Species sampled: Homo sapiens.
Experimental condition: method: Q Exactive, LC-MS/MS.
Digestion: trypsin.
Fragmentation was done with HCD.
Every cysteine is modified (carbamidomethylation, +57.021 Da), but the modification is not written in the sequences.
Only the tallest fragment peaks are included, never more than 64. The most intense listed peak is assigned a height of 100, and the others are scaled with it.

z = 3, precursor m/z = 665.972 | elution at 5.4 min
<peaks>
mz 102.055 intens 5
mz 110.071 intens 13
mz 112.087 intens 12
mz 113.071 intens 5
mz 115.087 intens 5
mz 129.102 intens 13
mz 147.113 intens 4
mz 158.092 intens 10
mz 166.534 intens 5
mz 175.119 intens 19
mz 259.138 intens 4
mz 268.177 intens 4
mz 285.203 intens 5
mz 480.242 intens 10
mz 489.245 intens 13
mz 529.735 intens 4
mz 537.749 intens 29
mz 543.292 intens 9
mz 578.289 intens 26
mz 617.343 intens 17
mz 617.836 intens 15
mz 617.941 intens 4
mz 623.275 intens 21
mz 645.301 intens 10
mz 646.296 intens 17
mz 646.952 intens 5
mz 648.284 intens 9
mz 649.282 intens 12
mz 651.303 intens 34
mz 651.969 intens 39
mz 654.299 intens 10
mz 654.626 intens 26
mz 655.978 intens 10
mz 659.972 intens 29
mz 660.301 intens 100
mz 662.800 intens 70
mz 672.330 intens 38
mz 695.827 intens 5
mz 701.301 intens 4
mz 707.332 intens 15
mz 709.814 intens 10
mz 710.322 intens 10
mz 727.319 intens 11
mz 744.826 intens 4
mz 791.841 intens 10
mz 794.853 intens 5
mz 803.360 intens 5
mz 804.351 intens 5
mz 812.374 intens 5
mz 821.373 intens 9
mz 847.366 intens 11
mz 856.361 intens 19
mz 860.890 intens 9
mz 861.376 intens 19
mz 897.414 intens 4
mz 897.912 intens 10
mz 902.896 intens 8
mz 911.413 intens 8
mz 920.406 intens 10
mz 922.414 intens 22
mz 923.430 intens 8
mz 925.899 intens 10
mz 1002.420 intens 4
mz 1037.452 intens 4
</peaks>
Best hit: KREEEMRDTNESTNTR
Chance of being right: 0.90
Modified residues: none
Chemical formula: C76H130N28O33S
Intensity explained: 64%
Protein: Transmembrane emp24 domain-containing protein 10 (TMED10, P49755)
Location: 170-185
Protein's organism: Homo sapiens
Measured neutral mass: 1994.894 Da
Stretches of unproven order: S12-N14
Annotation: imm(E) = 102.055; imm(R-NH3) = 112.087; y1-NH3 = 158.092; y1 = 175.119; y2-NH3 = 259.138; b2-NH3 = 268.177; b2 = 285.203; b7²⁺ = 480.242; b8²⁺ = 537.749; b4 = 543.292; y5 = 578.289; y15³⁺ = 623.275; b10²⁺ = 645.301; p-H2O³⁺ = 659.972; p-NH3³⁺ = 660.301; y11²⁺ = 662.800; b5 = 672.330; b11-NH3²⁺ = 701.301; y6 = 707.332; b11²⁺ = 709.814; b11²⁺ iso1 = 710.322; y12²⁺ = 727.319; b12-NH3²⁺ = 744.826; y13²⁺ = 791.841; b13-H2O²⁺ = 794.853; b6 = 803.360; y7-NH3 = 804.351; y7 = 821.373; y14-H2O²⁺ = 847.366; y14²⁺ = 856.361; b14²⁺ = 860.890; b15-NH3²⁺ = 902.896; b15²⁺ = 911.413; y8 = 922.414; y15-NH3²⁺ = 925.899; y9 = 1037.452